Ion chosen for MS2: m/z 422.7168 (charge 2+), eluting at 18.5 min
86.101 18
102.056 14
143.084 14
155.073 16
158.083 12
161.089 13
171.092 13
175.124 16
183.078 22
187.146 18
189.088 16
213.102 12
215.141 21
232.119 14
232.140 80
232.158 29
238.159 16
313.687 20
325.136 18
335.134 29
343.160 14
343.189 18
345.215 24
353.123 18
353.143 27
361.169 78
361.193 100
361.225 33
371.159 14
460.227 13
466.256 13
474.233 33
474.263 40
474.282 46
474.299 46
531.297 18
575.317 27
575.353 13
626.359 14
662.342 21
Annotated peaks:
  175.124 y1
  232.140 y2
  361.193 y3
  474.263 y4
  575.317 y5
  662.342 y6
  183.078 b2
  371.159 b4
  343.160 y3-18
  353.143 b4-18
  102.056 imm. E
Peptide candidates:
1. (-17.03)-QASTLEGR [0.99]
Elemental formula: C34H57N11O14 | Matched intensity: 37%

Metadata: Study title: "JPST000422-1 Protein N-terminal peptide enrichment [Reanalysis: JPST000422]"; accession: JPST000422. Recorded for this sample: run type: fraction series; organism: Homo sapiens; strain: HEK293T; material: cells; extract: TrypN digest, SCX salt gradient fractionation; fraction: SCX fraction 5. Protease for the digest: trypsin. Mass spectrometer used: Orbitrap Fusion Lumos.